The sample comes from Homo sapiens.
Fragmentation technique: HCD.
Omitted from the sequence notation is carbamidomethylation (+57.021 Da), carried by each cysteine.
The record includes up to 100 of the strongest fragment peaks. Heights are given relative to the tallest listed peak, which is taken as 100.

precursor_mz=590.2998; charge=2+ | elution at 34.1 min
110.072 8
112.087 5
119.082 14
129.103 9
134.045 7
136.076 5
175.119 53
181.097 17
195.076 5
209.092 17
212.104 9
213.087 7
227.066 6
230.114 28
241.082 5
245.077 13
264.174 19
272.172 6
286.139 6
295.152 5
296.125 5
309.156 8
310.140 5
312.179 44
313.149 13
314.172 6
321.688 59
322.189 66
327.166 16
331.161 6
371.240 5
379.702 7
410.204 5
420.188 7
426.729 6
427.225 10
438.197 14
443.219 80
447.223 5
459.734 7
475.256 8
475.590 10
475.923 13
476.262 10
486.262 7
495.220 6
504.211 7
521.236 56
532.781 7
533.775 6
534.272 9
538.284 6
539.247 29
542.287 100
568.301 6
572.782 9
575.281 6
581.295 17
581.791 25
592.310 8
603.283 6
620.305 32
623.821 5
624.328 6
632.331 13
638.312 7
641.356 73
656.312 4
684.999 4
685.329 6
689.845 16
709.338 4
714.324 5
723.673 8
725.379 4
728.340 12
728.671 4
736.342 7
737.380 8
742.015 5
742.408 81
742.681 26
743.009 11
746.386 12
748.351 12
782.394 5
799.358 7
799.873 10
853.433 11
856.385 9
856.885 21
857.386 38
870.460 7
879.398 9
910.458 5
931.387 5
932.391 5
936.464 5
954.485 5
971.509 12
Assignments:
  175.12 y1
  312.18 y2
  443.22 y3
  542.29 y4
  641.36 y5
  742.41 y6
  870.46 y7
  971.51 y8
  486.26 y8^2+
  209.09 b2
  310.14 b3
  438.20 b4
  539.25 b5
  638.31 b6
  737.38 b7
  295.15 y2-NH3
  624.33 y5-NH3
  725.38 y6-NH3
  853.43 y7-NH3
  426.73 y7-H2O^2+
  427.23 y7-NH3^2+
  954.49 y8-NH3
  420.19 b4-H2O
  521.24 b5-H2O
  620.31 b6-H2O
  181.10 a2
  410.20 a4
  581.30 prec-H2O^2+
  581.79 prec-NH3^2+
  212.10 int. TQ-H2O
  230.11 int. TQ
  309.16 int. PTQ-H2O
  313.15 int. TQT-H2O
  327.17 int. PTQ
  331.16 int. TQT
  110.07 H immonium
  112.09 R-NH3 immonium
Shortlist:
* [Gln->pyro-Glu]-QPTQTVVMHR	secure
Mods: cyclisation to pyroglutamate on the N-terminus; Error: -1.3 ppm; Precursor neutral mass: 1178.585 Da